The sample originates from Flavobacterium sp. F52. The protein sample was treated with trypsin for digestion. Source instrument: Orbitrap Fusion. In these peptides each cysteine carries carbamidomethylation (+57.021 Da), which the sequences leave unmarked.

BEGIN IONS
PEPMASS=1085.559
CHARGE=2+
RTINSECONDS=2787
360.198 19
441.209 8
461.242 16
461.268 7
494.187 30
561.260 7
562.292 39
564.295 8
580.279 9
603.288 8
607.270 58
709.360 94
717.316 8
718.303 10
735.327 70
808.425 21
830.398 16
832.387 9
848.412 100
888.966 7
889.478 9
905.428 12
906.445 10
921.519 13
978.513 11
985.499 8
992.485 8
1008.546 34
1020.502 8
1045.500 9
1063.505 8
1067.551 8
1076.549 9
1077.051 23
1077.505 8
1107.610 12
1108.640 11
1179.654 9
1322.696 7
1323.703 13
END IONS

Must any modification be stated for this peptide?
None.

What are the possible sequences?
1) SQYDIQLGSAVSLVFTTANR | high

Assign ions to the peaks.
360.198 y3
461.242 y4
562.292 y5
709.360 y6
808.425 y7
921.519 y8
1008.546 y9
1107.610 y10
1322.696 y13
494.187 b4
607.270 b5
735.327 b6
848.412 b7
905.428 b8
1063.505 b10
717.316 b6-H2O
718.303 b6-NH3
830.398 b7-H2O
1045.500 b10-H2O
1076.549 precursor-H2O^2
1077.051 precursor-NH3^2

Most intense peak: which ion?
It is b7 at m/z 848.412: the first 7 residues (SQYDIQL), charge 1+.